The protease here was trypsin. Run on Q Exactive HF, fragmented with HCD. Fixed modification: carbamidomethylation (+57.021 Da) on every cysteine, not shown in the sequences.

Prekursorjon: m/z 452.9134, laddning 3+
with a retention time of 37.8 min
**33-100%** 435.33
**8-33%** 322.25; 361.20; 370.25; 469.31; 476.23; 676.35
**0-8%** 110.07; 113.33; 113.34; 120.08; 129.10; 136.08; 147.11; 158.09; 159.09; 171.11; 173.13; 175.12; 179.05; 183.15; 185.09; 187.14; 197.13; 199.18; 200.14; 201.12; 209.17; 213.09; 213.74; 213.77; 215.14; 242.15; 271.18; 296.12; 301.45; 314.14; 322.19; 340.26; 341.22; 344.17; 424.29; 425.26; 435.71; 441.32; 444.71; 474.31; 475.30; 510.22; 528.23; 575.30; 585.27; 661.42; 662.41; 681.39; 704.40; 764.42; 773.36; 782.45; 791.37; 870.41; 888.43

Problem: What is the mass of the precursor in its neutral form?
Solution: Take the m/z, subtract 1.00728, multiply what remains by 3, and you get 1355.718 Da.

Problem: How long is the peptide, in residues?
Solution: It has 12 residues.

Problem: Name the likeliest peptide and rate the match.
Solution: KAAVVPDTVDWR
Estimated probability: 99%
Alternative assignments: none close

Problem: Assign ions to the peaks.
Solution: y1-NH3 at 158.09 | Imm-W at 159.09 | y1 at 175.12 | b2 at 200.14 | internal AAV at 242.15 | b3 at 271.18 | internal PDT-H2O at 296.12 | internal PDT at 314.14 | internal AAVV at 341.22 | y2-NH3 at 344.17 | y2 at 361.20 | b4 at 370.25 | y7-H2O^2+ at 435.71 | a5 at 441.32 | y7^2+ at 444.71 | b5 at 469.31 | y3 at 476.23 | internal PDTVD at 528.23 | y4 at 575.30 | y5 at 676.35 | b7 at 681.39 | b8-H2O at 764.42 | y6-H2O at 773.36 | b8 at 782.45 | y6 at 791.37 | y7-H2O at 870.41 | y7 at 888.43

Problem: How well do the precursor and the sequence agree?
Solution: We calculate m/z 452.9139, so the error is -1.0 ppm.

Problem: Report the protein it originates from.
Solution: Cathepsin L.1 isoform X1 (ctsl.1, A0A8M2B577), residues 114 to 125.

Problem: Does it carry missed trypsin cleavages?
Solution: 1, located after K1.